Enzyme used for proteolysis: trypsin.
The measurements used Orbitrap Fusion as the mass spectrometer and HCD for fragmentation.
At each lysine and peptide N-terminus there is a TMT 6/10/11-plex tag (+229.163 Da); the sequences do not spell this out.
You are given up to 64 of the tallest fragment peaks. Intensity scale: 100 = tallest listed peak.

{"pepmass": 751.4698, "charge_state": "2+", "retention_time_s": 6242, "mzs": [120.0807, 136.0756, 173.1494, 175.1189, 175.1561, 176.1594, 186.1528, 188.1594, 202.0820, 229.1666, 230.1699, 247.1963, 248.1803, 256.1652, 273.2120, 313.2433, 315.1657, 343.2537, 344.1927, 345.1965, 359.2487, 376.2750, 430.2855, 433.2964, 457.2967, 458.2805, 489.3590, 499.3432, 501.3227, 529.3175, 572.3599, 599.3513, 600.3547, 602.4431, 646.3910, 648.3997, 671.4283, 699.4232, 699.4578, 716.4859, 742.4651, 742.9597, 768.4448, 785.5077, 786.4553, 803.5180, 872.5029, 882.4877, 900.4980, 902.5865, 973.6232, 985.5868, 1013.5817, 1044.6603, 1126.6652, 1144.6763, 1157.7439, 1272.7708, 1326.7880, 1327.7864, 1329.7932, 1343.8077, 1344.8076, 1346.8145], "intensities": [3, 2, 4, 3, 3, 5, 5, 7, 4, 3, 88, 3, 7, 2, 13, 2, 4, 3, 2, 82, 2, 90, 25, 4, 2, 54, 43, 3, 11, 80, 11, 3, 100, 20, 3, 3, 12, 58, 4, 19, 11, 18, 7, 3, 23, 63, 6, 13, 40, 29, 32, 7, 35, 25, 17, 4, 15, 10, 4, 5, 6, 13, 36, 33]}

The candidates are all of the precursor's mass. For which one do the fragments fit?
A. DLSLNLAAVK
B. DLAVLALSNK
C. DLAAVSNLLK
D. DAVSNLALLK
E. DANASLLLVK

C, DLAAVSNLLK. b and y ions that find a matching peak: 6 for A, 8 for B, 18 for C, 8 for D and 4 for E.

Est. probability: 0.99
What each peak is: {"376.2750": "y1 +K", "489.3590": "y2 +L", "602.4431": "y3 +L", "716.4859": "y4 +N", "803.5180": "y5 +S", "902.5865": "y6 +V", "973.6232": "y7 +A", "1044.6603": "y8 +A", "1157.7439": "y9 +L", "345.1965": "b1 +D", "458.2805": "b2 +L", "529.3175": "b3 +A", "600.3547": "b4 +A", "699.4232": "b5 +V", "786.4553": "b6 +S", "900.4980": "b7 +N", "1013.5817": "b8 +L", "1126.6652": "b9 +L", "359.2487": "y1-NH3", "699.4578": "y4-NH3", "785.5077": "y5-H2O", "768.4448": "b6-H2O", "882.4877": "b7-H2O", "430.2855": "a2", "501.3227": "a3", "572.3599": "a4", "671.4283": "a5", "872.5029": "a7", "985.5868": "a8", "742.4651": "precursor-H2O^2", "742.9597": "precursor-NH3^2", "202.0820": "internal SN", "256.1652": "internal LAA", "315.1657": "internal SNL", "230.1699": "whole tag"}